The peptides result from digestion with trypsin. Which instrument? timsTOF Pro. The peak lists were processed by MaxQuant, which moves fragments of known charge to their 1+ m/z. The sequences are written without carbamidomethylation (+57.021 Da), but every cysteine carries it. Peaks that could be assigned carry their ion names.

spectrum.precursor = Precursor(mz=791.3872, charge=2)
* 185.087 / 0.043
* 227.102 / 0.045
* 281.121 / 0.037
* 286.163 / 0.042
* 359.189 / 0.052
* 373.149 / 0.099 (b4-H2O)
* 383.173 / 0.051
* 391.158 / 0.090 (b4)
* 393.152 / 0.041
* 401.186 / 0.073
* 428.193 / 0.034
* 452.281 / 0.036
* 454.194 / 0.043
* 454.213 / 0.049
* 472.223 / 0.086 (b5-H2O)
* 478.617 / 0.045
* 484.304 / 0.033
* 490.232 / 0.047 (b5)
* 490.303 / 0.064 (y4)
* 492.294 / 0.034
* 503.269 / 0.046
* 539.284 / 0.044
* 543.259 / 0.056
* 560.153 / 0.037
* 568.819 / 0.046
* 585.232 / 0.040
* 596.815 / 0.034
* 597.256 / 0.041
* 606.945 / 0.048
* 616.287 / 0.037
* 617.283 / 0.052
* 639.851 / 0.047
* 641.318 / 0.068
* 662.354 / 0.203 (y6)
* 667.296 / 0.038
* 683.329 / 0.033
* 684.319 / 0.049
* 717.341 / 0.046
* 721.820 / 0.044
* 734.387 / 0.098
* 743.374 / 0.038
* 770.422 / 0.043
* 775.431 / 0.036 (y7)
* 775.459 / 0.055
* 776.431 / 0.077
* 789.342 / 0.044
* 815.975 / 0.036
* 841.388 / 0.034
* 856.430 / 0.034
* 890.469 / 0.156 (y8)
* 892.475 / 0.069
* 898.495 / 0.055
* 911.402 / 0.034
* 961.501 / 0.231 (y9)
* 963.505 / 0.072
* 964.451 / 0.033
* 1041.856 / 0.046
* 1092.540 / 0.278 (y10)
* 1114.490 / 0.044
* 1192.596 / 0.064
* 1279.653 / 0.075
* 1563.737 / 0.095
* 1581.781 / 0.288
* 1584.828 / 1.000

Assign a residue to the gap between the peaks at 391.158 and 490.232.
The gap amounts to 99.074; the matching residue is valine (V) at residue mass 99.068.

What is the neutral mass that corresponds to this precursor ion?
1580.760 Da, from (m/z − 1.00728) × 2.

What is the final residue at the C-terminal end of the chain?
Lysine (K).

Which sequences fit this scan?
* TAMSVMADLGDLMVK (99%)

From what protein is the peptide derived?
1-acyl-sn-glycerol-3-phosphate acyltransferase beta (Agpat2, Q8K3K7), residues 148 to 162.